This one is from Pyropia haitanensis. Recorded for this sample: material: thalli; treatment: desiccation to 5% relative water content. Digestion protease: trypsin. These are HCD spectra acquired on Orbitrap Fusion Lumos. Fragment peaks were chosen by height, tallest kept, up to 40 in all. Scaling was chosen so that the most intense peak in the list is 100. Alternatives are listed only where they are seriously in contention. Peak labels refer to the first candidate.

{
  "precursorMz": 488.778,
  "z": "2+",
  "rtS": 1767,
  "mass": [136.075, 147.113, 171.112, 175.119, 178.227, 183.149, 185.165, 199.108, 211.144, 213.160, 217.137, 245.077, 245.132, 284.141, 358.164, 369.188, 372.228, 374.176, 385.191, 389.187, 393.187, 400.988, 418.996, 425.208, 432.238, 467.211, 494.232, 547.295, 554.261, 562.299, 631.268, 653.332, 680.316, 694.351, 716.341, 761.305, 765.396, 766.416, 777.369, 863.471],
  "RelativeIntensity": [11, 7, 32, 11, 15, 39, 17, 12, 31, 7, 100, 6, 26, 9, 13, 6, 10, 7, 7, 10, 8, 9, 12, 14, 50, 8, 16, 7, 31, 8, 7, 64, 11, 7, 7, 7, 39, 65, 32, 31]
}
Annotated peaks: 136.075 [immonium Y]; 175.119 [y1]; 183.149 [a2]; 185.165 [internal LV-CO]; 211.144 [b2]; 213.160 [internal LV]; 432.238 [y7^2+]; 554.261 [y4]; 653.332 [y5]; 766.416 [y6]; 863.471 [y7]
Match: LPLVESYR
Reliability: 99%
PTMs: none
Monoisotopic mass: 975.5389 Da
Matched intensity: 44%
Bond coverage: 5 of 7
Protein: Uncharacterized protein (I4F81_008087, A0ACC3C6Y4)
Neutral mass: 975.541 Da